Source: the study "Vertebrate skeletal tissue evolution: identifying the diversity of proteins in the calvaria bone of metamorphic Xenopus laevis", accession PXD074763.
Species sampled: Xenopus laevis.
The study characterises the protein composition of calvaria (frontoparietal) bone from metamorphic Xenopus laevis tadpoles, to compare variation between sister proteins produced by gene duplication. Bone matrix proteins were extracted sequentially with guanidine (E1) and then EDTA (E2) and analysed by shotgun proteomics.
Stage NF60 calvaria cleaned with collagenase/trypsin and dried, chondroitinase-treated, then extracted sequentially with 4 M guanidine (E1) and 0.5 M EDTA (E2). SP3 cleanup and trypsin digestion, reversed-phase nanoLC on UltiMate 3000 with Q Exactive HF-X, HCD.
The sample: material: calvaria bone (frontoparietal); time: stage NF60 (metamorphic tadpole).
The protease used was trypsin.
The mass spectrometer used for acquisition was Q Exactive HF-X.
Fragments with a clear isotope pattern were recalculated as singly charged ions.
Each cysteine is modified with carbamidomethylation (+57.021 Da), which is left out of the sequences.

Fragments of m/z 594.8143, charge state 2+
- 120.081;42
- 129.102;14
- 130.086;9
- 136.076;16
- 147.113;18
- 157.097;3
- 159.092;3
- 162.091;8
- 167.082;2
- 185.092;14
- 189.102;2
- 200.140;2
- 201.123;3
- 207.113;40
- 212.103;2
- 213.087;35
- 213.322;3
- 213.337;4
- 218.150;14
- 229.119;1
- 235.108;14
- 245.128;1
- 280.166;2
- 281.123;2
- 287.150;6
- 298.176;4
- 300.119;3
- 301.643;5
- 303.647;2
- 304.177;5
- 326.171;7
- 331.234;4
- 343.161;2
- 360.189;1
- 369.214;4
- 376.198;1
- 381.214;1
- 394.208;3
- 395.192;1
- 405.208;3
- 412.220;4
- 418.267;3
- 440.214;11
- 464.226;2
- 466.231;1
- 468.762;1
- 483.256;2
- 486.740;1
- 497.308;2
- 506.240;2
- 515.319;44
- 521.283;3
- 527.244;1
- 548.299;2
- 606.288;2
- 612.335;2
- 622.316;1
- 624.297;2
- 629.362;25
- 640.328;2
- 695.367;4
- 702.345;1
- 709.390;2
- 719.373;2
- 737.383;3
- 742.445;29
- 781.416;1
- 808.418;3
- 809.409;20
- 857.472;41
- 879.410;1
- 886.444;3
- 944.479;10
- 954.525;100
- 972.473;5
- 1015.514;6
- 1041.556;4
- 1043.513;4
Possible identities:
#1 FSPDINPSLAK (very strong)
Modified residues: none | Calculated mass: 1187.6186 Da | Mass error: -3.9 ppm | Measured neutral mass: 1187.614 Da | Residues whose order the peaks leave open: none
Labelled peaks: 120.081 imm F; 129.102 y1-H2O; 130.086 y1-NH3; 147.113 y1; 157.097 internal SP-CO; 167.082 internal SP-H2O; 185.092 internal SP; 200.140 y2-H2O; 201.123 y2-NH3; 207.113 a2; 212.103 internal NP; 213.087 internal PD; 218.150 y2; 229.119 internal DI; 235.108 b2; 280.166 internal PSL-H2O; 298.176 internal PSL; 300.119 internal SPD; 326.171 internal PDI; 331.234 y3; 343.161 internal DIN; 369.214 internal PSLA; 412.220 internal INPS; 418.267 y4; 440.214 internal PDIN; 468.762 y9-H2O^2+; 497.308 y5-H2O; 515.319 y5; 521.283 y10^2+; 612.335 y6-NH3; 624.297 internal PDINPS; 629.362 y6; 742.445 y7; 857.472 y8; 954.525 y9; 1041.556 y10